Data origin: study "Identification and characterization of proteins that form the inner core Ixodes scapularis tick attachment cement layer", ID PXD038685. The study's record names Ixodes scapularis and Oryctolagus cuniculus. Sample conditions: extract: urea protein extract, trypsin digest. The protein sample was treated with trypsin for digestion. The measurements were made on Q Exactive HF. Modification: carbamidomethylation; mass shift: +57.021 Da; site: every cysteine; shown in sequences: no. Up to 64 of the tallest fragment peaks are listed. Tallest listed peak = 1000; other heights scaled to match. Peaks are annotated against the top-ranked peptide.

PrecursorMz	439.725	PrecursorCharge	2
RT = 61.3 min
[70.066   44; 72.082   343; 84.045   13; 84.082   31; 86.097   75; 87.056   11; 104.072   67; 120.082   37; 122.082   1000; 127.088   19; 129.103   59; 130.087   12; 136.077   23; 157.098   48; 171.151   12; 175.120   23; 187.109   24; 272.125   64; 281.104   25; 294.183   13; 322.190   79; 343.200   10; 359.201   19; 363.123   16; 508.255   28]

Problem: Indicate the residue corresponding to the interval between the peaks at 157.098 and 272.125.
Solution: That is a gap of 115.027, so it matches aspartate (D) (residue mass 115.027).

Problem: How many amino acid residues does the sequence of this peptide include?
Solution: Its length is 8 residues.

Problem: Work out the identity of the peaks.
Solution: 175.120 is y1 | 322.190 is y2 | 508.255 is y4 | 157.098 is b2 | 272.125 is b3 | 129.103 is a2 | 72.082 is imm. V | 120.082 is imm. F

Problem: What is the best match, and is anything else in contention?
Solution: VGDVADFR, 99%

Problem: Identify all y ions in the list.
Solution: y1, y2 and y4.

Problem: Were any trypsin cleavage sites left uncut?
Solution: None.